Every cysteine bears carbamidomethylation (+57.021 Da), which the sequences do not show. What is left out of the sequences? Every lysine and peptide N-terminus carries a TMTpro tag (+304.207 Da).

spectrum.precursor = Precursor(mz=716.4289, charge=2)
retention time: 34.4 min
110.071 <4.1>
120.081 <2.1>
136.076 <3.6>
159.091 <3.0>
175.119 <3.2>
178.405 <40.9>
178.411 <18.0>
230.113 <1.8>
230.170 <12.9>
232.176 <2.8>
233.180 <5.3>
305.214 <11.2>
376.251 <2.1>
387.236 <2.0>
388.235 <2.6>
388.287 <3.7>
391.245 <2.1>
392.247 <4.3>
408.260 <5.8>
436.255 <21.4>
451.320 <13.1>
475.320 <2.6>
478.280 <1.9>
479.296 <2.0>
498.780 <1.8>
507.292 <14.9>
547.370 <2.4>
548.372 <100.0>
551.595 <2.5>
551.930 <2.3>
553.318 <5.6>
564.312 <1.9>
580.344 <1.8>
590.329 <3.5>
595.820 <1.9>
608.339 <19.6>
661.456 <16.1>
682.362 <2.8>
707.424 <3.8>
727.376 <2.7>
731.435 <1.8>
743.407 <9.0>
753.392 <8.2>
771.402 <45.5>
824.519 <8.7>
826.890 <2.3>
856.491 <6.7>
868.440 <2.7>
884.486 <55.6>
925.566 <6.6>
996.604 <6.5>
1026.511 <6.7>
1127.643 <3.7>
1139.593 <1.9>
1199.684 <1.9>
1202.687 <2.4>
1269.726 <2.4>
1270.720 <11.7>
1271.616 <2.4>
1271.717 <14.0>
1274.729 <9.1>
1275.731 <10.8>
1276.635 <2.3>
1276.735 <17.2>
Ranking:
* MATYLPK, secure
Modified residues: only the fixed ones; Chemical formula: C54[13C]14H112N10[15N]4O16S; Calculated mass: 1430.8453 Da; Intensity explained: 61%; Cleavages seen: 6 of 6; Protein: 26S proteasome non-ATPase regulatory subunit 1 (PSMD1, Q99460); Location: 423-429; Taxon: Homo sapiens; Observed mass: 1430.843 Da; Termini: one end was not made by the enzyme; Order not fixed by the main ion series: none
Matched peaks: imm Y at 136.076; intact tag at 305.214; a(1) at 408.260; b(1) at 436.255; y(1) at 451.320; a(2) at 479.296; b(2) at 507.292; y(2) at 548.372; a(3) at 580.344; b(3)-H2O at 590.329; b(3) at 608.339; y(3) at 661.456; precursor-H2O^2 at 707.424; a(4) at 743.407; b(4)-H2O at 753.392; b(4) at 771.402; y(4) at 824.519; a(5) at 856.491; b(5) at 884.486; y(5) at 925.566; y(6) at 996.604

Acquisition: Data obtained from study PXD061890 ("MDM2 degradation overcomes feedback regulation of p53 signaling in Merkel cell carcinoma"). Sample source (organism): Homo sapiens. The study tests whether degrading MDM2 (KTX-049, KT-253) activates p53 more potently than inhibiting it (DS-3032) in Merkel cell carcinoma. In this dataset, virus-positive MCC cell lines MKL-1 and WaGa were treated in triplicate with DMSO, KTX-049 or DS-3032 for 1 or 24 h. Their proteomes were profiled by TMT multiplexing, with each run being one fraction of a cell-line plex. enzyme=trypsin. MS/MS on Orbitrap Fusion Lumos, fragmentation by HCD.